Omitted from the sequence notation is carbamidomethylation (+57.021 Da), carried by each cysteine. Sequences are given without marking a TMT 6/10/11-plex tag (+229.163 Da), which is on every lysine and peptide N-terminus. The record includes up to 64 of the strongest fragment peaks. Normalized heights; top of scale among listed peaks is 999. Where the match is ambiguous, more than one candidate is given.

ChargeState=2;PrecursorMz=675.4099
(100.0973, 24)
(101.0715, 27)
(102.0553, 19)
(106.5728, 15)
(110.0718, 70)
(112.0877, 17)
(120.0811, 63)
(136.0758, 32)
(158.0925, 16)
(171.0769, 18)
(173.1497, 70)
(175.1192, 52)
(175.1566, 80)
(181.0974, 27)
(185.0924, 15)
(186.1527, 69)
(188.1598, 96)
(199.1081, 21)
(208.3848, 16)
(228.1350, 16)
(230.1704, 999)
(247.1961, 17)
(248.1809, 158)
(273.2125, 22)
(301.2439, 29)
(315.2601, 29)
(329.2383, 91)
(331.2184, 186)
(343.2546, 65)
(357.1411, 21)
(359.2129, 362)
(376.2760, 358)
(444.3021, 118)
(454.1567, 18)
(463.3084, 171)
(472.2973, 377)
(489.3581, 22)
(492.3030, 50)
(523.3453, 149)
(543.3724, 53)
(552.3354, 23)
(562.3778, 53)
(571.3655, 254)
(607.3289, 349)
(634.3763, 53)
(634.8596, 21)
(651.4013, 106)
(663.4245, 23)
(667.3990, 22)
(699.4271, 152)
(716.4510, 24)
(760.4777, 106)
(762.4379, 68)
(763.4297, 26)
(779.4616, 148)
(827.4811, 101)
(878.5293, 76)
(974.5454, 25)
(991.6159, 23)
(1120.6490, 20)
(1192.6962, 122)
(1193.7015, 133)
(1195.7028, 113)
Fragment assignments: 376.2760 -> y1 +K; 523.3453 -> y2 +F; 651.4013 -> y3 +Q; 779.4616 -> y4 +Q; 878.5293 -> y5 +V; 991.6159 -> y6 +L; 359.2129 -> b1 +E; 472.2973 -> b2 +L; 571.3655 -> b3 +V; 699.4271 -> b4 +Q; 827.4811 -> b5 +Q; 974.5454 -> b6 +F; 634.3763 -> y3-NH3; 762.4379 -> y4-NH3; 331.2184 -> a1; 444.3021 -> a2; 543.3724 -> a3; 228.1350 -> VQ internal; 101.0715 -> imm. Q; 102.0553 -> imm. E; 120.0811 -> imm. F; 230.1704 -> tag ion
Sequence: ELVQQFK, 0.99
Mods: only the fixed ones; Mass error: -5.0 ppm; Bond coverage: 6 of 6; Species: Danio rerio

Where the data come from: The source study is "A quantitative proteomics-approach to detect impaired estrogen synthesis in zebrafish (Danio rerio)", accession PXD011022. The sample originates from Danio rerio. Zebrafish were exposed for 21 days to the aromatase inhibitor fadrozole at 0, 0.1, 1 and 10 µg/L in a fish short-term reproduction assay to link aromatase inhibition with reproductive effects. Liver and gonad proteomes of each sex were quantified by TMT-6plex, with the dose groups and replicates pooled into one multiplexed run per tissue. Conditions of this sample: material: testis; time: 21 days exposure. Cleavage enzyme: trypsin. For these measurements the instrument was Q Exactive.